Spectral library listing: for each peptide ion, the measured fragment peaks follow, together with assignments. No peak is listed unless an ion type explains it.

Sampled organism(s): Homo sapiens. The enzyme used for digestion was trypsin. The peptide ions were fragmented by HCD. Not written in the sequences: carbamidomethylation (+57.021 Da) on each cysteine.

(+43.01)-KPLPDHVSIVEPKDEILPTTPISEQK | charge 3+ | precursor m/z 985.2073
129.103 <352> [y1-H2O]
147.113 <40> [y1]
183.150 <95> [internal PL-CO]
201.123 <83> [internal SI]
211.144 <110> [internal PL]
226.156 <141> [internal PK]
258.146 <44> [y2-NH3]
275.171 <92> [y2]
491.247 <135> [y4]
500.770 <46> [y9++]
583.309 <111> [internal PKDEI]
696.390 <207> [internal PKDEIL]
701.384 <198> [y6]
802.436 <97> [y7]
848.462 <149> [y15++]
848.964 <189> [y15++ isotope]
858.118 <126> [y23+++]
903.486 <46> [y8]
912.485 <46> [b16-NH3++]
921.000 <37> [b16++]
928.173 <296> [y25+++]
969.017 <120> [b17-NH3++]
977.531 <147> [b17++]
979.538 <261> [p-NH3+++]
1000.533 <999> [y9]
1113.619 <253> [y10]
1180.625 <42> [y21++]
1226.703 <82> [y11]
1241.661 <61> [b11-NH3]
1258.669 <110> [b11]
1286.678 <244> [y23++]
1355.737 <43> [b12]
1695.915 <38> [y15]
How sure: 95%

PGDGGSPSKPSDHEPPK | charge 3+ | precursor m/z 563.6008
127.087 <42> [a2]
129.102 <739> [y1-H2O]
147.113 <57> [y1]
155.082 <80> [b2]
185.093 <41> [internal SP]
216.134 <75> [internal SK]
226.154 <56> [y2-H2O]
244.166 <193> [y2]
270.109 <219> [b3]
313.186 <81> [internal PSK]
341.218 <999> [y3]
383.182 <74> [b9-H2O++]
453.173 <200> [b6-H2O]
453.719 <381> [y8++]
471.185 <225> [b6]
557.596 <115> [p-H2O+++]
566.222 <241> [internal PSDHE]
607.325 <110> [y5]
609.806 <93> [y11++]
637.259 <89> [b8-H2O]
665.789 <80> [b14-H2O++]
674.793 <304> [b14++]
710.352 <107> [y14++]
767.861 <103> [y15++]
787.360 <95> [y16-H2O++]
796.370 <471> [y16++]
906.430 <670> [y8]
How sure: 99%

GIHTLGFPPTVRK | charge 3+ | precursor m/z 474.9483
110.073 <87> [Imm-H]
120.082 <236> [Imm-F]
129.104 <34> [y1-H2O]
143.120 <19> [a2]
147.114 <15> [y1]
187.146 <57> [internal TL-CO]
199.109 <18> [internal PT]
215.142 <32> [internal TL]
239.116 <52> [internal HT]
300.698 <108> [y5++]
303.215 <14> [y2]
308.175 <77> [b3]
340.219 <56> [y6-H2O++]
349.225 <464> [y6++]
391.212 <20> [b4-H2O]
402.287 <35> [y3]
409.224 <76> [b4]
454.280 <38> [internal PTVR]
503.335 <139> [y4]
504.295 <14> [b5-H2O]
551.336 <17> [a6]
561.324 <57> [b6-H2O]
579.330 <178> [b6]
582.377 <98> [y5-H2O]
583.365 <61> [y5-NH3]
600.389 <999> [y5]
679.432 <18> [y6-H2O]
697.442 <233> [y6]
708.390 <154> [b7-H2O]
726.400 <279> [b7]
901.534 <15> [y8]
How sure: 99%